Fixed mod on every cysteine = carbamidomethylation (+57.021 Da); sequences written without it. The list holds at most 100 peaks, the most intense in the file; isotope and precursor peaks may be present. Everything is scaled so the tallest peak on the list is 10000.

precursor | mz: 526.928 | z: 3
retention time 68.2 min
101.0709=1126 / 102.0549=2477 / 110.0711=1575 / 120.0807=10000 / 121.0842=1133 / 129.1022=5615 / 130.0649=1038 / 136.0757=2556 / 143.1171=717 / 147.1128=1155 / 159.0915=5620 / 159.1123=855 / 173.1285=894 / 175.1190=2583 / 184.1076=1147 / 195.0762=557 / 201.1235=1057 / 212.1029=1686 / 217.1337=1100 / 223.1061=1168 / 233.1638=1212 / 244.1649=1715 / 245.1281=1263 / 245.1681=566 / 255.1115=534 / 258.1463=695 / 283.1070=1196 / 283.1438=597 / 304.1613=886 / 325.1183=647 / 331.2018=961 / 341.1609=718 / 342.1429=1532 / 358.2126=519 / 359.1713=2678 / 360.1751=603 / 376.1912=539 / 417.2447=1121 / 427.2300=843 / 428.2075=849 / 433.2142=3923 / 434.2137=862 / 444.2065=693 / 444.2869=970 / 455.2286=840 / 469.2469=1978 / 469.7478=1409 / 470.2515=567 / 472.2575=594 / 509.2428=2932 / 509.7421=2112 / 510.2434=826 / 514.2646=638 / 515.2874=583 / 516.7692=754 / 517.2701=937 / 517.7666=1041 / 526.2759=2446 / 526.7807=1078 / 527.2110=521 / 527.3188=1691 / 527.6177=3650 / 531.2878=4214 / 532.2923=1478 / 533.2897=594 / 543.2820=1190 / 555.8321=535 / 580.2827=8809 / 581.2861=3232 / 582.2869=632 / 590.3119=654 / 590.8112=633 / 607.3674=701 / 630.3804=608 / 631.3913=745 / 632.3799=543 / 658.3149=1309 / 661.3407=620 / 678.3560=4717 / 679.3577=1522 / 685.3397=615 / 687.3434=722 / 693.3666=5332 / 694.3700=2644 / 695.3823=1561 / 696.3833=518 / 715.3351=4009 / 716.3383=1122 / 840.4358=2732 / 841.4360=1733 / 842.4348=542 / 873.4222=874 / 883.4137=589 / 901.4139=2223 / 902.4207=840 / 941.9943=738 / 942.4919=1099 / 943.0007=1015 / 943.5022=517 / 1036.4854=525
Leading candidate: ARDTVDGWFNIER (confidence 0.99)
Modifications: none | Bonds covered: 8 of 12 | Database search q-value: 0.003
What each peak is:
175.1190	y1
304.1613	y2
417.2447	y3
531.2878	y4
678.3560	y5
1036.4854	y8
543.2820	b5
658.3149	b6
715.3351	b7
901.4139	b8
514.2646	y4-NH3
687.3434	a7
873.4222	a8
102.0549	immonium E
120.0807	immonium F
159.0915	immonium W
121.0842	immonium F 13C
532.2923	y4 13C
679.3577	y5 13C
716.3383	b7 13C
902.4207	b8 13C

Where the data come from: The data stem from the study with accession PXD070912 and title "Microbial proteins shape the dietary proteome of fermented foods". Sample details: material: tempeh; extract: SDS lysate, S-Trap tryptic peptides. Proteolysis: trypsin. Which instrument and fragmentation? Orbitrap Exploris 480 and HCD.